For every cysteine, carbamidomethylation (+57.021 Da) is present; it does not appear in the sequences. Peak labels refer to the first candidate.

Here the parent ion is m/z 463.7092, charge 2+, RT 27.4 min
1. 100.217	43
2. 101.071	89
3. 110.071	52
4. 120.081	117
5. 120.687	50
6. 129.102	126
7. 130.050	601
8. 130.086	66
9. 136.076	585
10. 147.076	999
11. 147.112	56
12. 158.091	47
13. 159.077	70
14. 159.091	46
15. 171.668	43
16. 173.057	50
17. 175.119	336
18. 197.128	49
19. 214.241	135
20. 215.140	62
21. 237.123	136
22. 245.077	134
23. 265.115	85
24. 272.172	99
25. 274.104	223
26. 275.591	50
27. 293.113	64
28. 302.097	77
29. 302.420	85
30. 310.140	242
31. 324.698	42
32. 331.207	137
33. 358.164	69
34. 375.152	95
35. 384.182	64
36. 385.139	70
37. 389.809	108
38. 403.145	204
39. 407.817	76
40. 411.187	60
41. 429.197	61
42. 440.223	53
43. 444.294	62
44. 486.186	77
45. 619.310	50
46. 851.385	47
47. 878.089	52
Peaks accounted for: 147.08 y1 +Q, 310.14 y2 +Y, 411.19 y3 +T, 159.08 b2 +TG, 274.10 b3 +D, 403.15 b4 +E, 130.05 y1-NH3, 293.11 y2-NH3, 385.14 b4-H2O, 375.15 a4, 173.06 int(GD), 197.13 int(IT-H2O), 215.14 int(IT), 245.08 int(DE), 302.10 int(GDE), 101.07 immonium Q, 136.08 immonium Y
Ranked matches:
* TGDEITYQ	secure
Calculated monoisotopic mass: 925.4029 Da
Error: +1.0 ppm
Matched intensity: 60%
Bond coverage: 6 of 7
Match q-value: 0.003
Measured neutral mass: 925.404 Da
Stretches of unproven order: T1-G2

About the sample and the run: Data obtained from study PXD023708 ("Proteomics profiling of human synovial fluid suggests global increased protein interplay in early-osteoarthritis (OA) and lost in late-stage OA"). The sample comes from Homo sapiens. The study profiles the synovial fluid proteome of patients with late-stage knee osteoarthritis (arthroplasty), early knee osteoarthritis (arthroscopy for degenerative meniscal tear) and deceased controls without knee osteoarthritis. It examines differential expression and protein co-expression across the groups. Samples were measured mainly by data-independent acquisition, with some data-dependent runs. Protease: trypsin. For these measurements the instrument was Q Exactive HF-X and fragmentation was done by HCD.